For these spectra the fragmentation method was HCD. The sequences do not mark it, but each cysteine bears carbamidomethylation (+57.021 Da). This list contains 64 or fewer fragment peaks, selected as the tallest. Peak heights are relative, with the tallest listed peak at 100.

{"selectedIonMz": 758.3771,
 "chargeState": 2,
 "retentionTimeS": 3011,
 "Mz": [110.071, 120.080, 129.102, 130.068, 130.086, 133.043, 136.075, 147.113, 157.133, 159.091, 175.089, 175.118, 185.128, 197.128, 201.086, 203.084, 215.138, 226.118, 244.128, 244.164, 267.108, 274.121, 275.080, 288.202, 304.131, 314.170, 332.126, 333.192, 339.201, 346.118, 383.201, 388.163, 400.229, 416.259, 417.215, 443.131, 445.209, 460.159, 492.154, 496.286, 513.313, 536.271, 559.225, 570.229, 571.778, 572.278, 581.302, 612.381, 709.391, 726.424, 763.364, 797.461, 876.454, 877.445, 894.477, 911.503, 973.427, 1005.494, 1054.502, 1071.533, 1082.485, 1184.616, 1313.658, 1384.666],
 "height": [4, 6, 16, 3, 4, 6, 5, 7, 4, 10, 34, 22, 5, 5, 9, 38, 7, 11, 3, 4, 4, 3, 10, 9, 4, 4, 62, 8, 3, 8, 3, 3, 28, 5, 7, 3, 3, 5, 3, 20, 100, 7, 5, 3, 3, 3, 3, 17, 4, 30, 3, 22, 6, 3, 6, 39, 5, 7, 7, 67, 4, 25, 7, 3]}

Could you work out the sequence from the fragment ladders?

The precursor m/z of 758.3771 at charge 2+ translates to a neutral mass of 1514.740 Da.

Reading from the C-terminal end, the y series starts at water plus a proton (19.018):
y1 175.118: +156.100 = R
y2 288.202: +113.084 = L/I
y3 416.259: +128.057 = Q
y4 513.313: +97.054 = P
y5 612.381: +99.068 = V
y6 726.424: +114.043 = N
y7 797.461: +71.037 = A
y8 911.503: +114.042 = N
y9 1071.533: +160.030 = C(+57.02)
y10 1184.616: +113.083 = L/I
y11 1313.658: +129.042 = E
Going from the last y ion to the whole peptide (MH+): 202.09 = perhaps A + M, or T + T (order unknown)

Series: b; read from: N-terminus; start: a proton (1.007):
b2 203.084: +202.077 = perhaps A + M, or D + S, or T + T (order unknown)
b3 332.126: +129.042 = E
b4 445.209: +113.083 = L/I

From these steps alone: <gap 202.077>ELCNANVPQLR. L stands for leucine or isoleucine, which have the same mass.

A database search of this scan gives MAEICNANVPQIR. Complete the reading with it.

The gap of 202.077 is MA, calculated 202.078.
Whole peptide: calculated 1514.733 Da, measured 1514.740.

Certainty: 99%
Matched peaks: 133.043 = C(cam) immonium, 175.089 = a2, 175.118 = y1, 197.128 = int. VP, 201.086 = int. AE, 203.084 = b2, 226.118 = int. PQ, 274.121 = int. IC, 275.080 = int. CN, 288.202 = y2, 304.131 = a3, 314.170 = int. AEI, 332.126 = b3, 339.201 = int. PQI, 346.118 = int. CNA, 388.163 = int. ICN, 416.259 = y3, 417.215 = a4, 445.209 = b4, 460.159 = int. CNAN, 496.286 = y4-NH3, 513.313 = y4, 536.271 = y9++, 612.381 = y5, 709.391 = y6-NH3, 726.424 = y6, 797.461 = y7, 894.477 = y8-NH3, 911.503 = y8, 1054.502 = y9-NH3, 1071.533 = y9, 1184.616 = y10, 1313.658 = y11